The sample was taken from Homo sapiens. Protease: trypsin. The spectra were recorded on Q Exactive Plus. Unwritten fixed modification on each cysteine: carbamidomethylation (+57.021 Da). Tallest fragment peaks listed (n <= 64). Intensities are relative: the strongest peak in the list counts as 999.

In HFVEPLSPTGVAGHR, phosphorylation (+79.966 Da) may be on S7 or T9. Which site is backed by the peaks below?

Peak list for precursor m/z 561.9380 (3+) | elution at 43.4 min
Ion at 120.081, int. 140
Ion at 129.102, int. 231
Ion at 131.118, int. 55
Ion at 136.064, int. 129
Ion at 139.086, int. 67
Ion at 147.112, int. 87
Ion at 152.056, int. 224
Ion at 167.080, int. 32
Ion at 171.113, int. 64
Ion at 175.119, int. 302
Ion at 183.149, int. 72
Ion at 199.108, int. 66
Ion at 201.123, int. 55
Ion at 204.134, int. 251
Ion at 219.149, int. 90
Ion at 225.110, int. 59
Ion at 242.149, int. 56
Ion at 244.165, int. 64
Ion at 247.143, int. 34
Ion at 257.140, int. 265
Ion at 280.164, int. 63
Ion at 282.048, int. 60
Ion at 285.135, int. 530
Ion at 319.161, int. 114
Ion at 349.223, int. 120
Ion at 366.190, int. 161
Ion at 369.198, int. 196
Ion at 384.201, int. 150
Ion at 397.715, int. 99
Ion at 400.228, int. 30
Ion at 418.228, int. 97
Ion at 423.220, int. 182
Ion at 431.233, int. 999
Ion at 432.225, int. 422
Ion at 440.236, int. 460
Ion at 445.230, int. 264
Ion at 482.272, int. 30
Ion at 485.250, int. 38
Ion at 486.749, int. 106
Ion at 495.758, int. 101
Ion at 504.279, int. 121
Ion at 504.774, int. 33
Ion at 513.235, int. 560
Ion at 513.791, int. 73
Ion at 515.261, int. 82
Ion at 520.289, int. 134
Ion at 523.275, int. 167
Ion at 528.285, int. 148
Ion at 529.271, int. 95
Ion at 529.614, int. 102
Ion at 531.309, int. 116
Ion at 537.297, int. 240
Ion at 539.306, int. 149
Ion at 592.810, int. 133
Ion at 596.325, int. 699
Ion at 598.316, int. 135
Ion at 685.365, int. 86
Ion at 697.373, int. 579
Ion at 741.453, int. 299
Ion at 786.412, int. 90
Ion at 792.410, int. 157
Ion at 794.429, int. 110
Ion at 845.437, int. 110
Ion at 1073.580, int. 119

Position of the modification: S7. Written out: HFVEPLS(+79.97)PTGVAGHR. For y8++ at 397.715, y7 at 697.373 and y8 at 794.429, S7 gives a match and placement on T9 gives none.

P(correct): 99%
Explained peaks:
mz,ion
596.325,y6
697.373,y7
513.235,b4
285.135,b2
440.236,y4
432.225,y9-H3PO4++
175.119,y1
257.140,a2
445.230,b8-H3PO4++
537.297,y11-H3PO4++
369.198,y3
366.190,b3-H2O
792.410,b7-H3PO4
384.201,b3
539.306,y5
120.081,imm(F)
1073.580,y11-H3PO4
794.429,y8
495.758,b9-H3PO4++
397.715,y8++
529.271,p-H3PO4+++
219.149,int(FV-CO)
199.108,int(PT)
171.113,int(VA)
485.250,a4
247.143,int(FV)